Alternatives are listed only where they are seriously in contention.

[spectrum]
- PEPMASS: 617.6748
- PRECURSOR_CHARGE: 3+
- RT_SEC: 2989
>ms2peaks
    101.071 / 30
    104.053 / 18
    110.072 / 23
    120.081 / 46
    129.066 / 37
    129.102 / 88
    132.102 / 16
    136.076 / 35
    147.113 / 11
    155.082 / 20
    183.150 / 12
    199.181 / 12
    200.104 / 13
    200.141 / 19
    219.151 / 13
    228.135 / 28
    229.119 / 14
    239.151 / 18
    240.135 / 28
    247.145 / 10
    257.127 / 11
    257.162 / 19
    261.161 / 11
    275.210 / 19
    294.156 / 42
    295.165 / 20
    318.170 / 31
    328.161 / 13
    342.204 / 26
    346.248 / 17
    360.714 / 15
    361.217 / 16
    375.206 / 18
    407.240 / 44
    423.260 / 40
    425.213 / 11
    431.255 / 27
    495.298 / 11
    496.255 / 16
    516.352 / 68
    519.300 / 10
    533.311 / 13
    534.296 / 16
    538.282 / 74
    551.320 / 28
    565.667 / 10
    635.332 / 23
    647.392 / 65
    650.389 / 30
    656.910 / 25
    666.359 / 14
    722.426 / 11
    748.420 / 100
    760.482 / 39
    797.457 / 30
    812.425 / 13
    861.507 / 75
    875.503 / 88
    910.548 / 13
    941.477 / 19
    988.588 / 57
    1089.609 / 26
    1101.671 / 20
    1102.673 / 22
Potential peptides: {"GAAGASVLNAELFVQKYL": "firm"}
Modified residues: none
Chemical formula: C85H135N21O25
Precursor error: +4.7 ppm
Matched intensity: 26%
Bond coverage: 12 of 17
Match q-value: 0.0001
Protein match: Aspartate-semialdehyde dehydrogenase (asd, Q6LXG0)
Location: 331-348
Annotation:
- 132.102: y1
- 295.165: y2
- 423.260: y3
- 551.320: y4
- 650.389: y5
- 797.457: y6
- 910.548: y7
- 129.066: b2
- 200.104: b3
- 257.127: b4
- 328.161: b5
- 812.425: b10
- 941.477: b11
- 533.311: y4-H2O
- 534.296: y4-NH3
- 496.255: b7-H2O
- 101.071: a2
- 375.206: internal FVQ
- 120.081: immonium F
- 136.076: immonium Y
Probably mixed in: GVHIMPILLDLMGLAKK [z=3] - y1 147.113, y2 275.210, b3 294.156, y3 346.248, b4 407.240, y5 516.352, b5 538.282, b6 635.332, y6 647.392, b7 748.420, y7 760.482, b8 861.507, y8 875.503, y9 988.588, b10 1089.609, y10 1101.671

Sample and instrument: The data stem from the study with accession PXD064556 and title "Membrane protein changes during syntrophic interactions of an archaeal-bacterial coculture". The study's record names Nitratidesulfovibrio vulgaris str. Hildenborough and Methanococcus maripaludis S2. Conditions of this sample: treatment: monoculture; material: whole cells; medium: CCMA medium, anaerobic, 37 °C; time: stationary phase. The sample was digested using trypsin. MS instrument: Orbitrap Exploris 480 | fragmentation: HCD.